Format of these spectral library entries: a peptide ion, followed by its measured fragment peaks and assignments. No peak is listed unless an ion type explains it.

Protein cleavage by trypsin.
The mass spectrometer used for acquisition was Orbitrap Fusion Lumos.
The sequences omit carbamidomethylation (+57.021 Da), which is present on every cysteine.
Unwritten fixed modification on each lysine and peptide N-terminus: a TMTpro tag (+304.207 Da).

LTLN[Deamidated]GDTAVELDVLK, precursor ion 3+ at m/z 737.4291
305.214 <12> "whole tag"
358.160 <10> "int ELD"
418.298 <14> "b1"
451.319 <99> "y1"
564.403 <100> "y2"
614.418 <10> "b3-H2O"
632.430 <38> "b3"
663.471 <20> "y3"
778.498 <22> "y4"
804.476 <20> "b5"
919.504 <14> "b6"
1002.540 <12> "b7-H2O"
1063.590 <9> "a8"
1073.573 <8> "b8-H2O"
1091.587 <40> "b8"
1190.655 <12> "b9"
Conf.: probable

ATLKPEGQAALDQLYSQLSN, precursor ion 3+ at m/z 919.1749
136.076 <12> "Imm-Y"
201.123 <4> "int LS"
203.066 <5> "y2-NH3"
216.098 <14> "int SQ"
220.093 <12> "y2"
244.092 <7> "int DQ"
305.216 <4> "whole tag"
315.165 <3> "y3-H2O"
329.181 <10> "int SQL"
333.176 <7> "y3"
357.177 <9> "int LDQ"
361.150 <4> "int YSQ-H2O"
376.252 <6> "b1"
379.162 <5> "int YSQ"
412.183 <8> "int PEGQ"
416.213 <5> "int SQLS"
477.299 <5> "b2"
483.218 <5> "int PEGQA"
511.846 <100> "b4++"
554.256 <5> "int PEGQAA"
590.384 <7> "b3"
624.895 <20> "b6++"
653.405 <6> "b7++"
717.433 <32> "b8++"
752.952 <43> "b9++"
788.471 <64> "b10++"
845.013 <31> "b11++"
902.526 <63> "b12++"
966.555 <70> "b13++"
1022.689 <13> "b4"
1023.097 <34> "b14++"
1104.630 <5> "b15++"
1105.132 <8> "b15++ M+1"
1139.141 <4> "b16-H2O++"
Conf.: secure

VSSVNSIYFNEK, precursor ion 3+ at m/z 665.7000
120.080 <27> "Imm-F"
136.075 <61> "Imm-Y"
202.082 <8> "int NS"
214.118 <4> "int VN"
262.118 <7> "int FN"
283.143 <25> "int YF-CO"
305.214 <17> "whole tag"
311.138 <9> "int YF"
376.288 <7> "a1"
404.282 <33> "b1"
451.319 <95> "y1"
491.314 <18> "b2"
560.335 <33> "b3-H2O"
562.350 <15> "y2-H2O"
578.346 <66> "b3"
580.361 <46> "y2"
649.420 <12> "a4"
659.407 <13> "b4-H2O"
677.419 <77> "b4"
694.403 <83> "y3"
791.456 <48> "b5"
824.444 <20> "y4-NH3"
841.471 <53> "y4"
850.492 <14> "a6"
860.477 <100> "b6-H2O"
878.488 <99> "b6"
963.573 <10> "a7"
973.562 <16> "b7-H2O"
987.505 <12> "y5-NH3"
991.571 <27> "b7"
1004.534 <41> "y5"
1154.633 <10> "b8"
Conf.: probable

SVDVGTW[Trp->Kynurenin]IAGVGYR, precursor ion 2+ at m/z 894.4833
305.214 <10> "whole tag"
378.178 <9> "y3-NH3"
392.246 <25> "b1"
395.204 <6> "y3"
491.315 <7> "b2"
534.267 <6> "y5-NH3"
551.288 <10> "y5"
606.342 <40> "b3"
622.329 <13> "y6"
705.409 <14> "b4"
735.408 <7> "y7"
762.431 <8> "b5"
885.472 <20> "precursor-H2O++"
908.458 <29> "y8-NH3"
925.490 <8> "y8"
1053.556 <10> "b7"
1083.554 <35> "y10"
1182.620 <100> "y11"
1237.668 <8> "b9"
1297.653 <26> "y12"
1396.716 <15> "y13"
Conf.: probable